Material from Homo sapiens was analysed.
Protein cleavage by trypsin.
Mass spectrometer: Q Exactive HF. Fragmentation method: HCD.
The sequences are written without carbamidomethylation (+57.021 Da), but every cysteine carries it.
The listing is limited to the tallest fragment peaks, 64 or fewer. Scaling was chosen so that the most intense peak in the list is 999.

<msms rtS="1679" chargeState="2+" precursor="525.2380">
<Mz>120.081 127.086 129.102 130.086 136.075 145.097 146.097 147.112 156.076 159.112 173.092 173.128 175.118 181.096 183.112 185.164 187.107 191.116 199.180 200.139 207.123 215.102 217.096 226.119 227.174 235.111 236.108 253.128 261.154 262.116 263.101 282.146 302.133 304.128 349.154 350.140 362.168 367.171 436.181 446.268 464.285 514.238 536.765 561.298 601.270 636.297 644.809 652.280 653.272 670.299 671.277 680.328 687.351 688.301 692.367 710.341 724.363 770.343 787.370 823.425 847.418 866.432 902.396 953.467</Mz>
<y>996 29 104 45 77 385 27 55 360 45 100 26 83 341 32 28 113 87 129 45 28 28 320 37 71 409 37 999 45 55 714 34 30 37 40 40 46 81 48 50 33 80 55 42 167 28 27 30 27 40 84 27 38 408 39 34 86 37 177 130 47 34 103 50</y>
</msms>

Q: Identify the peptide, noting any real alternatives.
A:
* FDVSSFNPH 0.99

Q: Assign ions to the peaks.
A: 253.128 = y2; 120.081 = immonium F; 263.101 = b2; 688.301 = y6; 156.076 = y1; 787.370 = y7; 601.270 = y5; 187.107 = internal-VS; 902.396 = y8; 671.277 = y6-NH3; 367.171 = y3; 514.238 = y4; 262.116 = internal-FN; 436.181 = internal-SSFN; 362.168 = b3; 159.112 = internal-VS-CO; 350.140 = y3-NH3; 770.343 = y7-NH3; 302.133 = internal-DVS; 215.102 = internal-DV

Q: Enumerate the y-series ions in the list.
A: y1, y2, y3, y4, y5, y6, y7 and y8.

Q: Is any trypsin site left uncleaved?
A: Count: 0.

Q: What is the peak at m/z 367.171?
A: m/z 367.171 is labelled y3, which refers to the last 3 residues (NPH), charge 1+.

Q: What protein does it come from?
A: Serum paraoxonase/arylesterase 1 (PON1, P27169), residues 107 to 115.